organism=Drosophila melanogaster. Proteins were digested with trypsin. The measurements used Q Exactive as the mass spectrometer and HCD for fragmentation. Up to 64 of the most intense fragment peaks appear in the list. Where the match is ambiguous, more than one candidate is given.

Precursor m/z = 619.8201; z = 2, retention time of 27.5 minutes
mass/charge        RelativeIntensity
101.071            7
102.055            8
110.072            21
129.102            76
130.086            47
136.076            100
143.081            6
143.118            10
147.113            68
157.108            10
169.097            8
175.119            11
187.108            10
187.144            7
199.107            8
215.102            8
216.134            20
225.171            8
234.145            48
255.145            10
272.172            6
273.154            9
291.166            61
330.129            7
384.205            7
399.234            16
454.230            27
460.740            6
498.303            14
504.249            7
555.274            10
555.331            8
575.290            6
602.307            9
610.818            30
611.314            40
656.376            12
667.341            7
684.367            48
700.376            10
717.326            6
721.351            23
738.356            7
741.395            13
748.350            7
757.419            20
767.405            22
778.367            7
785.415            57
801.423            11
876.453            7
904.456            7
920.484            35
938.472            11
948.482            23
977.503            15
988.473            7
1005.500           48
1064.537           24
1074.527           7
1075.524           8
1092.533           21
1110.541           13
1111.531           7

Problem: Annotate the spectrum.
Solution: y1 +K = 147.113 | y2 +S = 234.145 | y3 +G = 291.166 | y4 +Y = 454.230 | y5 +T = 555.274 | b3 +RIE = 399.234 | b4 +V = 498.303 | b6 +GE = 684.367 | b7 +T = 785.415 | b8 +Y = 948.482 | b9 +G = 1005.500 | b10 +S = 1092.533 | y1-H2O = 129.102 | y1-NH3 = 130.086 | y2-H2O = 216.134 | y3-H2O = 273.154 | b6-NH3 = 667.341 | b7-H2O = 767.405 | b7-H2O++ = 384.205 | b9-NH3 = 988.473 | b10-H2O = 1074.527 | a6 = 656.376 | a7 = 757.419 | a8 = 920.484 | a9 = 977.503 | a10 = 1064.537 | precursor-H2O++ = 610.818 | precursor-NH3++ = 611.314 | E immonium = 102.055 | Y immonium = 136.076 | b10-H2O isotope = 1075.524

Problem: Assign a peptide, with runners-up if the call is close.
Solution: RIEVGETYGSK
P(correct): 0.99
Alternatives: none close

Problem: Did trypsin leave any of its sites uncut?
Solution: 1 altogether: after R1.

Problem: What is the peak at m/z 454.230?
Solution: It is y4 at m/z 454.230: the last 4 residues (YGSK), charge 1+.

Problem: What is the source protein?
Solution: ATP-dependent RNA helicase DHX15 homolog (Dhx15, Q7K3M5), residues 5 to 15.

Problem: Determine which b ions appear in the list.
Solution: b3, b4, b6, b7, b8, b9 and b10.